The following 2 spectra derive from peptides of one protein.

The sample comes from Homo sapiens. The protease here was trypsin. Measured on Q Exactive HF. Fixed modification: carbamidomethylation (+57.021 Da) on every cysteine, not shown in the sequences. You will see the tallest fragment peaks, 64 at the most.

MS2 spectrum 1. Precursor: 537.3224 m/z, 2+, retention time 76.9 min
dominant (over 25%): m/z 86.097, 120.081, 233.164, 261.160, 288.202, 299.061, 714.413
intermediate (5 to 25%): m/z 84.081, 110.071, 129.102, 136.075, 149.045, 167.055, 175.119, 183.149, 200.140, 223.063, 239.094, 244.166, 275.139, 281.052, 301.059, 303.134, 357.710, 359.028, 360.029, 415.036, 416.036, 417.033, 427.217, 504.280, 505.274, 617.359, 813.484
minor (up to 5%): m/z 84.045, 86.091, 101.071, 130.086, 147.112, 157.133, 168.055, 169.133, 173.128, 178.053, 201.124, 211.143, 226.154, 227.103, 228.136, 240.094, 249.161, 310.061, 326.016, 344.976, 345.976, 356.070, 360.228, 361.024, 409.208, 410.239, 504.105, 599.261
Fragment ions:
175.12	y1 +R
288.20	y2 +L
504.28	y4 +TD
617.36	y5 +L
714.41	y6 +P
357.71	y6²⁺
813.48	y7 +V
261.16	b2 +FI
360.23	b3 +V
233.16	a2
183.15	internal PL-CO
211.14	internal PL
427.22	internal PLTD
86.10	imm. L/I
120.08	imm. F
Likeliest peptide: FIVPLTDLR - near certain, 99%

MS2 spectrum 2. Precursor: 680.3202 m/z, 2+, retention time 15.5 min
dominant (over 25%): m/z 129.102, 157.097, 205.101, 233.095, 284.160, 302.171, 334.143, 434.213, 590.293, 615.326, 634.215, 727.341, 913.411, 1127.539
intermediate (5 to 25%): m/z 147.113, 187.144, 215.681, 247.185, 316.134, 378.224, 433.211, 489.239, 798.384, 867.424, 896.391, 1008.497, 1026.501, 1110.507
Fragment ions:
147.11	y1 +K
489.24	y5
590.29	y6 +T
727.34	y7 +H
798.38	y8 +A
913.41	y9 +D
1026.50	y10 +I
1127.54	y11 +T
233.10	b2 +TM
334.14	b3 +T
129.10	y1-H2O
896.39	y9-NH3
1008.50	y10-H2O
1110.51	y11-NH3
316.13	b3-H2O
205.10	a2
Likeliest peptide: TMTIDAHTNGNGK - near certain, 99%

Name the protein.
Apolipoprotein B-100 (APOB, P04114).